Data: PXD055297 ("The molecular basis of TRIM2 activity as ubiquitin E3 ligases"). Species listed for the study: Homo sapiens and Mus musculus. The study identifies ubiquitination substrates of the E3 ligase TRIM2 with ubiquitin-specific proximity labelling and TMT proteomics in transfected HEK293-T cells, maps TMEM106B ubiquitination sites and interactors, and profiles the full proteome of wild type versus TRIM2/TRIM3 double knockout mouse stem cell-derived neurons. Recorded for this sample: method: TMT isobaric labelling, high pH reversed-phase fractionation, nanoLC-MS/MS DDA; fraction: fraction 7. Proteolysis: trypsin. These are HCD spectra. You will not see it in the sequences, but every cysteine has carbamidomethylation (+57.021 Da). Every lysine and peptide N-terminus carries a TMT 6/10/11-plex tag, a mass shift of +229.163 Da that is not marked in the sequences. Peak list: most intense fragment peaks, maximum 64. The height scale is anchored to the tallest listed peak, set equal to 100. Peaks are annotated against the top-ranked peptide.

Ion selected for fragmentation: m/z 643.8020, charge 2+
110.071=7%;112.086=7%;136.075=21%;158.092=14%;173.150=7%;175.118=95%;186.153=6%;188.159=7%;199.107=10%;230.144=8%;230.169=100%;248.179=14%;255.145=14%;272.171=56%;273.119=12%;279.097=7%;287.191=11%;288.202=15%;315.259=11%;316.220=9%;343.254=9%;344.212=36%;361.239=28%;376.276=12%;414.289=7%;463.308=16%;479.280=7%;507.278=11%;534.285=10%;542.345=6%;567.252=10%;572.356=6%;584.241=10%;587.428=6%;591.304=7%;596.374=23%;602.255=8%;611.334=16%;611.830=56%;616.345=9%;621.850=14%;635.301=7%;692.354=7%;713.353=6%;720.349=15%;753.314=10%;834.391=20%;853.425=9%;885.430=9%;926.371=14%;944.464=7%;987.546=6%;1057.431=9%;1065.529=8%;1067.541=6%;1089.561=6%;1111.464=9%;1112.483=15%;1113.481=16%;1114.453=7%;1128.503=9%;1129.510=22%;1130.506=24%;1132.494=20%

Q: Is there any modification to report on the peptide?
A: Yes, the peptide is modified: oxidation to kynurenine on W2.

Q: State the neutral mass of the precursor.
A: From (m/z − 1.00728) × 2 we get 1285.589 Da.

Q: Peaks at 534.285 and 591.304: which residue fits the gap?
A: Taking the difference yields 57.019, in agreement with glycine (G), residue mass 57.021.

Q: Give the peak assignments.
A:
y(1)+ +R	175.118
y(4)+ +NYD	567.252
y(6)+ +GE	753.314
b(1)+ +N	344.212
b(2)+ +W[Trp->Kynurenin]	534.285
b(3)+ +G	591.304
b(4)+ +E	720.349
b(5)+ +N	834.391
b(7)+ +YD	1112.483
y(1)-NH3+	158.092
y(2)-NH3+	273.119
a(1)+	316.220
a(4)+	692.354
immonium R-NH3	112.086
immonium Y	136.075
whole tag	230.169
b(7)+ M+1	1113.481

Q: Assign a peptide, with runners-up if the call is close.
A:
* NW[Trp->Kynurenin]GENYDR - fairly high

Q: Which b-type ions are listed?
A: b1, b2, b3, b4, b5 and b7.